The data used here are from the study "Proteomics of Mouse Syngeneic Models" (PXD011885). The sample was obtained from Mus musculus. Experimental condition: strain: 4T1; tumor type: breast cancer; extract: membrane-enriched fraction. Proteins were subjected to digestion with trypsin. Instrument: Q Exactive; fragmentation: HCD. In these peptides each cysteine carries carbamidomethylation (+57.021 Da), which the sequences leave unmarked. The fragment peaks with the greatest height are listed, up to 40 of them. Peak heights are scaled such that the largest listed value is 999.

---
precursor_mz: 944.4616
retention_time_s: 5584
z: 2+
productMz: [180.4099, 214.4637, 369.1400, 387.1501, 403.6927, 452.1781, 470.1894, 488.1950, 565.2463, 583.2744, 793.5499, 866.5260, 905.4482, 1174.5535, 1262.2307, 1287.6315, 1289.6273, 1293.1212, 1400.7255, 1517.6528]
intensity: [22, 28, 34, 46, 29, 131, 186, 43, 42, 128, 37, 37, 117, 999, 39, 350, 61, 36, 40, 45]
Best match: EEQTILPGDNLITECR
Posterior probability: 0.90
Modified residues: only the fixed ones
Molecular formula: C78H130N22O30S
Cleavages seen: 6 of 15
From protein: DBH-like monooxygenase protein 1 (Moxd1, Q9CXI3)
Position in protein: 429-444
Neutral mass: 1886.909 Da
Labelled peaks: {"y4": 565.2463, "y7 +NLI": 905.4482, "y10 +PGD": 1174.5535, "y11 +L": 1287.6315, "y12 +I": 1400.7255, "b3 +EEQ": 387.1501, "b4 +T": 488.1950, "b3-H2O": 369.1400, "b4-H2O": 470.1894, "b5-H2O": 583.2744}